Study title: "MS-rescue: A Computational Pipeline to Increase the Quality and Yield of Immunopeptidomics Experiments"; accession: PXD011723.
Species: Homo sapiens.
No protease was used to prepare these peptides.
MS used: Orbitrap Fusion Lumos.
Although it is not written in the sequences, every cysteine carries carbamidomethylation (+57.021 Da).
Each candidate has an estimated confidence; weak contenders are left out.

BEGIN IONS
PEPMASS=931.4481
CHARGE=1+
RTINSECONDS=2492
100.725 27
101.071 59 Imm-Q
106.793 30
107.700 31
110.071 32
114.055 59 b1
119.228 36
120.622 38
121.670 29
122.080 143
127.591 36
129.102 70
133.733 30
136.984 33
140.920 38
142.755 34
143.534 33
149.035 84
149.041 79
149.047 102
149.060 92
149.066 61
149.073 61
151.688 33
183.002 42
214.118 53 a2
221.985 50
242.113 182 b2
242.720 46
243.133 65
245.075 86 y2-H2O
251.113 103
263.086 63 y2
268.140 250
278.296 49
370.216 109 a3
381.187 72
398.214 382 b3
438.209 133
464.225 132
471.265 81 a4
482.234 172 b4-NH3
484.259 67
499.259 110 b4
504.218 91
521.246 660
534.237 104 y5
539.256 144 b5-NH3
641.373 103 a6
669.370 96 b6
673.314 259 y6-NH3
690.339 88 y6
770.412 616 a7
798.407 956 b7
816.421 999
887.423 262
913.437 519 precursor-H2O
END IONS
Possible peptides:
#1 [Acetyl]-AQRTGLED	very strong, 99%
Mods: acetylation on the N-terminus; Intensity explained: 50%; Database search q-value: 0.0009; Source protein: Myosin-10 (MYH10, P35580); Location: 2-9; Order not fixed by the main ion series: G5-L6